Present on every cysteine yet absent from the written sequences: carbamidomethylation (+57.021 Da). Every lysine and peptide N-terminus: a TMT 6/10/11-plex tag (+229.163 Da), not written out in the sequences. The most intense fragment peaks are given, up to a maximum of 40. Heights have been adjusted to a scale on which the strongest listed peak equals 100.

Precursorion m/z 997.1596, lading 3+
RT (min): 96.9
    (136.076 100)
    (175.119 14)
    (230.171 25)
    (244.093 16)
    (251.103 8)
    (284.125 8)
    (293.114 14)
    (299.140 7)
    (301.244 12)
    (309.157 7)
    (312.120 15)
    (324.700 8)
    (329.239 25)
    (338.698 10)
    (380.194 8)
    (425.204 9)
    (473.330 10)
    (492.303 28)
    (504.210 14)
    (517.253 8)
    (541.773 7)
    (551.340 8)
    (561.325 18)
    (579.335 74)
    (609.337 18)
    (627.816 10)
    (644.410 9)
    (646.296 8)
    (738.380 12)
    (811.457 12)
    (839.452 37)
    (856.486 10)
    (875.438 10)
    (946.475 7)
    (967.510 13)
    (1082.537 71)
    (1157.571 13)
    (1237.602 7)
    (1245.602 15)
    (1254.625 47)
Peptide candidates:
1. VYSPYQDYYEVVPPNAHEATYVR - near certain, 99%
Molecular formula: C136[13C]4H198N31[15N]O41 | Mass error: +2.4 ppm | Matched intensity: 87% | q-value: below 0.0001 | Protein match: Pleckstrin homology domain-containing family B member 1 (Plekhb1, Q9QYE9) | Position in protein: 168-190 | Species: Mus musculus | Observed mass: 2988.457 Da | Order taken from the database: P4-Y5, Y9-V12, P14-N15, A19-V22
Assignments: 175.119 (y1+); 609.337 (y5+); 738.380 (y6+); 875.438 (y7+); 946.475 (y8+); 1157.571 (y10+); 1254.625 (y11+); 627.816 (y11++); 329.239 (b1+); 492.303 (b2+); 579.335 (b3+); 839.452 (b5+); 967.510 (b6+); 1082.537 (b7+); 1245.602 (b8+); 1237.602 (y11-NH3+); 561.325 (b3-H2O+); 301.244 (a1+); 551.340 (a3+); 811.457 (a5+); 244.093 (internal QD); 251.103 (internal YS); 293.114 (internal YE); 309.157 (internal PPN); 380.194 (internal PPNA); 504.210 (internal PYQD); 517.253 (internal PPNAH); 646.296 (internal PPNAHE); 136.076 (immonium Y); 230.171 (whole tag)

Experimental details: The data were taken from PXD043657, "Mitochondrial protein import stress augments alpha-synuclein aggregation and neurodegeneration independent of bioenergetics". The sample under study is from Mus musculus. Sample conditions: material: spinal cord, Triton X-100 insoluble fraction; extract: 0.5% Triton X-100 insoluble fraction. Digestion enzyme: trypsin. The data come from Orbitrap Fusion Lumos.